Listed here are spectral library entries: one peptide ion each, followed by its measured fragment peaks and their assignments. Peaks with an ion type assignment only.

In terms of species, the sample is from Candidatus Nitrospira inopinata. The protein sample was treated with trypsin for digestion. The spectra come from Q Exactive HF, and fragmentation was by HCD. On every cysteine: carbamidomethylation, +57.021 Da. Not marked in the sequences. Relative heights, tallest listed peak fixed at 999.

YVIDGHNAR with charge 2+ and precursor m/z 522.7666
'86.10' '278' = imm L/I
'110.07' '56' = imm H
'112.09' '11' = imm R-NH3
'136.08' '785' = imm Y
'175.12' '71' = y1
'185.17' '65' = int VI-CO
'195.09' '17' = int GH
'201.12' '16' = int ID-CO
'213.16' '18' = int VI
'229.12' '25' = int ID
'235.14' '999' = a2
'246.16' '27' = y2
'249.13' '38' = y4 2+
'263.14' '332' = b2
'277.64' '88' = y5 2+
'310.11' '13' = int DGH
'326.15' '19' = y6-H2O 2+
'328.19' '14' = int VID
'335.16' '137' = y6 2+
'343.17' '22' = b6 2+
'360.20' '72' = y3
'382.69' '58' = y7-H2O 2+
'383.19' '13' = y7-NH3 2+
'391.70' '229' = y7 2+
'423.20' '12' = int IDGH
'424.16' '12' = int DGHN
'441.23' '66' = y8 2+
'497.26' '64' = y4
'537.25' '38' = y5-NH3
'554.28' '539' = y5
'651.30' '15' = y6-H2O
'652.28' '38' = y6-NH3
'669.31' '522' = y6
'764.38' '28' = y7-H2O
'765.37' '28' = y7-NH3
'782.39' '667' = y7
'881.46' '54' = y8
How sure: 0.99

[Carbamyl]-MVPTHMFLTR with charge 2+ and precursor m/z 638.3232
'104.05' '143' = imm M
'110.07' '184' = imm H
'120.08' '24' = imm F
'147.06' '266' = a1
'171.11' '75' = int PT-CO
'175.05' '999' = b1
'175.12' '99' = y1
'199.11' '61' = int PT
'239.11' '34' = int TH
'259.14' '15' = y2-NH3
'269.11' '39' = int HM
'274.12' '73' = b2
'276.17' '30' = y2
'318.16' '39' = int PTH-H2O
'336.17' '49' = int PTH
'389.25' '48' = y3
'402.71' '416' = y6 2+
'444.23' '24' = y7-H2O 2+
'453.24' '148' = y7 2+
'467.21' '35' = int PTHM
'492.76' '41' = y8-H2O 2+
'501.76' '482' = y8 2+
'536.32' '172' = y4
'551.30' '64' = y9 2+
'614.28' '31' = int PTHMF
'629.81' '25' = precursor-NH3 2+
'667.36' '285' = y5
'727.36' '37' = int PTHMFL
'804.42' '200' = y6
'905.47' '157' = y7
'984.51' '33' = y8-H2O
'985.50' '40' = y8-NH3
'1002.52' '860' = y8
'1101.59' '19' = y9
How sure: 0.90